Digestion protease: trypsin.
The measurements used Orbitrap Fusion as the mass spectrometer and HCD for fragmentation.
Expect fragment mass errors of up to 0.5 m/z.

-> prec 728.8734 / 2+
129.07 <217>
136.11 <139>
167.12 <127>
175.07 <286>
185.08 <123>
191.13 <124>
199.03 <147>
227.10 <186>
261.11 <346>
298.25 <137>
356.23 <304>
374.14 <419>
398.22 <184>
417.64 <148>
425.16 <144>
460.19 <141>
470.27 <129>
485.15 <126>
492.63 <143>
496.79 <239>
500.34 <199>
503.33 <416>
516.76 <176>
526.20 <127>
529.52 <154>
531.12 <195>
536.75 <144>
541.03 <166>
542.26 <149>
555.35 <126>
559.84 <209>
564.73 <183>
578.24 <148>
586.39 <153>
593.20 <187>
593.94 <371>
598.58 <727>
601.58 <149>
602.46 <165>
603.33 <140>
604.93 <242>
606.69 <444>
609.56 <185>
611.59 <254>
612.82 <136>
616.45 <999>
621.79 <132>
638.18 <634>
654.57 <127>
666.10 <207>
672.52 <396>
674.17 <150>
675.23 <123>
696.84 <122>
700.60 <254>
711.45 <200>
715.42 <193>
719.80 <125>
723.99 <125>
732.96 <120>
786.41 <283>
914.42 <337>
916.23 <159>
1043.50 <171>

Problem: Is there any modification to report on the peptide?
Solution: Nope.

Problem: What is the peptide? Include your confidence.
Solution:
#1 LANDEQALAAVADR	0.99

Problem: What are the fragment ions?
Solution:
| m/z | ion |
|---|---|
| 167.12 | b2-H2O |
| 175.07 | y1 |
| 185.08 | b2 |
| 460.19 | y4 |
| 526.20 | b5-NH3 |
| 531.12 | y5 |
| 672.52 | y13 2+ |
| 715.42 | y7 |
| 719.80 | precursor-H2O 2+ |
| 786.41 | y8 |
| 914.42 | y9 |
| 1043.50 | y10 |